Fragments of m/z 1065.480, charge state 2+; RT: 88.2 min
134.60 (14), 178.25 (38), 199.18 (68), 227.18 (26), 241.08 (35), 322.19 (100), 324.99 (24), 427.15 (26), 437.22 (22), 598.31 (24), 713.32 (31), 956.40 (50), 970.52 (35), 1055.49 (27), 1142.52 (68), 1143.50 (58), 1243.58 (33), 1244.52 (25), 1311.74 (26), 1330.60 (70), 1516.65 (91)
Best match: IIEEEGESTSVNEFEDFR
Reliability: 0.99
Mods: none
Molecular formula: C91H136N22O37
Calculated mass: 2128.9437 Da
Backbone bonds with an ion: 10 of 17
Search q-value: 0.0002
Order not shown by the fragments: G6-E7, N12-E13, F14-E15, F17-R18
Annotation:
  199.18 a2
  227.18 b2
  322.19 y2
  437.22 y3
  713.32 y5
  956.40 y7
  1055.49 y8
  1142.52 y9
  1243.58 y10
  1330.60 y11
  1516.65 y13

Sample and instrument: Experimental condition: organism: Saccharomyces cerevisiae. Enzyme: trypsin. Fragmentation was carried out by HCD.